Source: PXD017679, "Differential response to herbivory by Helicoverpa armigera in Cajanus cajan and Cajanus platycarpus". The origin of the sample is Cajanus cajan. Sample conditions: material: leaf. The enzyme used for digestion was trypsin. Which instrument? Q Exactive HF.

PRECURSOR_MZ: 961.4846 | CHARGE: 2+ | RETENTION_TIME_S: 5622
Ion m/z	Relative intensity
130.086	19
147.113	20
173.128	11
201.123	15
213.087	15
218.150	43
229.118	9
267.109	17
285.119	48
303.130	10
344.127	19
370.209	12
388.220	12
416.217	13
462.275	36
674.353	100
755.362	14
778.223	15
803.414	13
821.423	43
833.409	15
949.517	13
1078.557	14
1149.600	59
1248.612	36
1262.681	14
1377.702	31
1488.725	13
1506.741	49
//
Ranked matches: {"GGTSIEDLAEKFPDMIAK": "confident"}
Precursor error: +2.3 ppm
Cleavages seen: 12 of 17
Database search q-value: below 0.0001
Protein's organism: Cajanus cajan
Neutral mass: 1920.955 Da
Ions assigned: y1-NH3 = 130.09, y1 = 147.11, y2-NH3 = 201.12, internal PD = 213.09, y2 = 218.15, internal DL = 229.12, b4-H2O = 285.12, b4 = 303.13, internal PDM = 344.13, a5 = 388.22, b5 = 416.22, y4 = 462.28, y6 = 674.35, b8-H2O = 755.36, y7-H2O = 803.41, y7 = 821.42, y8 = 949.52, y9 = 1078.56, y10 = 1149.60, b12 = 1248.61, y11 = 1262.68, y12 = 1377.70, y13 = 1506.74